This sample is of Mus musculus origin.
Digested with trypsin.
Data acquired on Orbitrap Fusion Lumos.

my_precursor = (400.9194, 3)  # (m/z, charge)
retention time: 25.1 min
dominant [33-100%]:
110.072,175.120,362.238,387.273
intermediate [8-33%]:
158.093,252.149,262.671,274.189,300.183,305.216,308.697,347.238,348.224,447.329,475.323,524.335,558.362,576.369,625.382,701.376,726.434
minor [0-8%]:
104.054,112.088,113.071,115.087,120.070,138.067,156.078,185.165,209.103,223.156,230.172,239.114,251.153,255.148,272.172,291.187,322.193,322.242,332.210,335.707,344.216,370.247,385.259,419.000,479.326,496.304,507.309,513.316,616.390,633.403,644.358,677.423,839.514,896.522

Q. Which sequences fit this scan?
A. (tmtpro)-GLTTHLVR
Match confidence: very high, 99%

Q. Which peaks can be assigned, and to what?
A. 110.07 [immonium H] | 362.24 [b1+] | 175.12 [y1+] | 387.27 [y3+] | 475.32 [b2+] | 524.34 [y4+] | 625.38 [y5+] | 274.19 [y2+] | 305.22 [intact tag] | 726.43 [y6+] | 262.67 [y4++] | 447.33 [a2+] | 576.37 [b3+] | 558.36 [b3-H2O+] | 158.09 [y1-NH3+] | 677.42 [b4+] | 507.31 [y4-NH3+] | 239.11 [internal-TH] | 251.15 [internal-HL] | 839.51 [y7+] | 223.16 [internal-HL-CO] | 370.25 [y3-NH3+] | 112.09 [immonium R-NH3]

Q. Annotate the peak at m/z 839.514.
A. Peak m/z 839.514 -> y7+: the last 7 residues (LTTHLVR), charge 1+.

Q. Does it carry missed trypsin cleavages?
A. Count: 0.

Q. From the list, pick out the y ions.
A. y1, y2, y3, y4, y5, y6 and y7.